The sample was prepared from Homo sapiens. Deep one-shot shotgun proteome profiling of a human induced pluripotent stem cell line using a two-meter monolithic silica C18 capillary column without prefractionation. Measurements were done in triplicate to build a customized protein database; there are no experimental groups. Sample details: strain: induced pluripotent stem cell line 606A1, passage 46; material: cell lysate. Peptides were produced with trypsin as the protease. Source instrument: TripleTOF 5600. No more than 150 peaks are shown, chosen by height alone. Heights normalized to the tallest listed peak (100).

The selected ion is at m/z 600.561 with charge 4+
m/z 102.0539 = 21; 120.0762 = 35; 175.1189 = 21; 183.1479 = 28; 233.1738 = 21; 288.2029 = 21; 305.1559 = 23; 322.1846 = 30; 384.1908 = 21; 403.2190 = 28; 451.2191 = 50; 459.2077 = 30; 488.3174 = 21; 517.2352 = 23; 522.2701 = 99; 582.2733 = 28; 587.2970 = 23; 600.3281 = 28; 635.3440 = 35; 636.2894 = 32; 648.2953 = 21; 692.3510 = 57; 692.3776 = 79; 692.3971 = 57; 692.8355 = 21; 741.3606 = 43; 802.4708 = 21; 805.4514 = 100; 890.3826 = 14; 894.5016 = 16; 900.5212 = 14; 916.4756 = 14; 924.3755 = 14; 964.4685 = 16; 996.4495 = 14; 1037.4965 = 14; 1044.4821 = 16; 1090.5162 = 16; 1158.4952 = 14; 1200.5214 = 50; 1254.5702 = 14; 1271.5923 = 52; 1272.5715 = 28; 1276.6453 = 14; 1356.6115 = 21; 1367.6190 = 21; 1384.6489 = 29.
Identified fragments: {"175.12": "y1+ +R", "322.18": "y2+ +F", "522.27": "y4+ +AE", "635.34": "y5+ +L", "692.38": "y6+ +G", "805.45": "y7+ +L", "1271.59": "b11+", "636.29": "b11++", "1384.65": "b12+ +L", "692.84": "b12++", "741.36": "b13++ +P", "305.16": "y2-NH3+", "900.52": "y8-H2O+", "1367.62": "b12-NH3+", "102.05": "immonium E"}
Sequence: IANDNSLNHEYLPILGLAEFR
Estimated probability: 90%
Mods: none; Elemental formula: C108H167N29O33; Calculated monoisotopic mass: 2398.2281 Da; Share of listed intensity explained: 44%; From protein: Aspartate aminotransferase, cytoplasmic (GOT1, P17174); Measured neutral mass: 2398.215 Da; Order taken from the database: I1-Y11, A18-E19